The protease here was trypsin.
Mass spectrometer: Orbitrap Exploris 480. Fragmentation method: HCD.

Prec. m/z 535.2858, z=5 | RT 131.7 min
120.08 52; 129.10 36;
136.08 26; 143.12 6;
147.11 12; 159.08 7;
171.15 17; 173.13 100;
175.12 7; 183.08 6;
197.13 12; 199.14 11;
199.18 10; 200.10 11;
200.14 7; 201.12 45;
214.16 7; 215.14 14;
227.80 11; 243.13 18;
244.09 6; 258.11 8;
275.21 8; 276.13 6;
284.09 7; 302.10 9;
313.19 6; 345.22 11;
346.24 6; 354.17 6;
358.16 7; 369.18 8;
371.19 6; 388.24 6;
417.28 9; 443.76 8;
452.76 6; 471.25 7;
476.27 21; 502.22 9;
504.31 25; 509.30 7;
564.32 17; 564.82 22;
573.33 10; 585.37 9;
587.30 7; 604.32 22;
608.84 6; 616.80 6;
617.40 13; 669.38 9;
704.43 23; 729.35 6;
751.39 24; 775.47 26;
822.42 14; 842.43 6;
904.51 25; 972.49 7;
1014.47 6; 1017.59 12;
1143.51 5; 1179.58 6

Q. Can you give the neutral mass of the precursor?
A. 2671.393 Da, obtained as 5 × (m/z − 1.00728).

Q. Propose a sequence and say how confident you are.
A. SLEGDLEDLKDQIAQLEASLSAAKK
Reliability: 0.99

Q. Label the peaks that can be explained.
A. 129.10 y(1)-H2O, 147.11 y(1), 159.08 int AS, 173.13 a(2), 200.10 int AQ, 200.14 int AK, 201.12 b(2), 215.14 int LE-CO, 243.13 int LE, 244.09 int DQ, 275.21 y(2), 284.09 int EGD-H2O, 302.10 int EGD, 313.19 int QIA, 346.24 y(3), 358.16 int DLE, 369.18 b(4)-H2O, 371.19 int QLE, 388.24 y(8)²⁺, 417.28 y(4), 443.76 y(9)-H2O²⁺, 452.76 y(9)²⁺, 471.25 int LEDL, 502.22 b(5), 504.31 y(5), 509.30 y(10)²⁺, 564.32 y(11)-H2O²⁺, 564.82 y(11)-NH3²⁺, 573.33 y(11)²⁺, 608.84 y(12)²⁺, 617.40 y(6), 704.43 y(7), 775.47 y(8), 904.51 y(9), 1017.59 y(10)

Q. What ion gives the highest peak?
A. For m/z 173.13, the assignment is a(2): the first 2 residues (SL), charge 1+, minus CO.